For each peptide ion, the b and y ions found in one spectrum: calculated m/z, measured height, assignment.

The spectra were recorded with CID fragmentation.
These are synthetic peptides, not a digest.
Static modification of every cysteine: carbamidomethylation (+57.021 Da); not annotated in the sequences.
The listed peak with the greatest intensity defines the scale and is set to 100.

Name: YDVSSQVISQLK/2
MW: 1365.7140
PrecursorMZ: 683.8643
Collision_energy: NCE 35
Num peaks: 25
260.197 8 y2
279.098 20 b2
344.224 1 y6++
378.166 13 b3
388.255 9 y3
408.253 1 y7++
451.769 1 y8++
465.198 8 b4
475.287 100 y4
495.285 1 y9++
544.819 22 y10++
552.230 8 b5
588.372 49 y5
602.333 1 y11++
687.440 3 y6
779.357 21 b7
815.499 23 y7
892.441 41 b8
902.531 34 y8
979.473 6 b9
989.563 68 y9
1088.631 21 y10
1107.532 8 b10
1203.658 7 y11
1220.616 24 b11

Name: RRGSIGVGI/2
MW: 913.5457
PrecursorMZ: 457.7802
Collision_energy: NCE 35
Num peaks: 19
132.102 2 y1
189.123 36 y2
229.135 5 b4++
285.677 7 b5++
288.192 4 y3
313.210 18 b2
314.188 28 b6++
345.213 4 y4
363.722 50 b7++
370.231 11 b3
392.233 100 b8++
458.297 1 y5
545.329 1 y6
570.347 2 b5
602.351 3 y7
627.369 5 b6
726.437 5 b7
758.452 5 y8
783.458 3 b8

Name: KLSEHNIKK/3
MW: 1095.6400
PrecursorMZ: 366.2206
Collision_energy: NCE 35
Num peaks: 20
147.113 16 y1
242.186 2 b2
251.671 5 y4++
275.208 3 y2
298.164 9 b5++
320.200 15 y5++
329.218 1 b3
384.722 4 y6++
388.292 7 y3
411.727 10 b7++
428.238 35 y7++
458.261 8 b4
475.775 52 b8++
484.780 100 y8++
502.335 12 y4
595.320 2 b5
639.394 1 y5
709.363 2 b6
768.436 1 y6
822.447 5 b7

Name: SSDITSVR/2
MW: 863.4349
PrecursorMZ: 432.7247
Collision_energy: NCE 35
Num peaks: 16
175.071 22 b2
175.119 22 y1
274.187 6 y2
288.179 1 y5++
290.098 20 b3
345.693 3 y6++
361.219 27 y3
389.209 1 y7++
403.182 45 b4
462.267 100 y4
504.230 14 b5
575.351 24 y5
591.262 2 b6
690.330 67 b7
690.378 67 y6
777.410 1 y7

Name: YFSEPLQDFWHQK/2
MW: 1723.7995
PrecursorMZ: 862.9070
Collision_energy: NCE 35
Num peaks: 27
275.171 2 y2
311.139 10 b2
398.171 5 b3
412.230 11 y3
494.735 1 y7++
527.214 7 b4
551.277 1 y8++
598.310 14 y4
599.804 43 y9++
624.266 1 b5
664.325 7 y10++
707.841 46 y11++
737.350 3 b6
745.378 20 y5
781.375 8 y12++
789.854 3 b12++
980.436 7 b8
988.464 9 y7
1101.548 3 y8
1127.504 2 b9
1198.600 100 y9
1313.584 3 b10
1327.643 5 y10
1414.675 11 y11
1450.643 10 b11
1561.743 1 y12
1578.701 3 b12